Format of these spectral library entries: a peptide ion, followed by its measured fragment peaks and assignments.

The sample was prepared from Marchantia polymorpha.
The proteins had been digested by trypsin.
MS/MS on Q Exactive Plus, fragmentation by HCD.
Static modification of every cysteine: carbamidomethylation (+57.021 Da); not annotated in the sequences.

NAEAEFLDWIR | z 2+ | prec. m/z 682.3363
102.055 25 imm. E
113.071 5
116.616 5
120.081 40 imm. F
129.102 7
136.076 10
141.066 19
147.112 7
158.092 72 a2
159.092 6 imm. W
169.060 15 b2-17
169.097 6
173.092 8 int AE-28
175.119 26 y1
183.076 5 int AE-18
186.087 90 b2
186.123 31
201.086 17 int AE
201.123 8
214.119 11
256.092 10
272.123 6 int AEA
280.093 6
288.202 9 y2
297.119 6 b3-18
298.103 18 b3-17
315.129 54 b3
344.180 8
386.166 11 b4
474.281 41 y3
589.307 38 y4
630.303 5
702.391 35 y5
849.459 67 y6
960.499 8 y7-18
978.501 60 y7
1049.539 100 y8
1160.572 9 y9-18
1178.580 62 y9
1259.609 16
Match confidence: 99%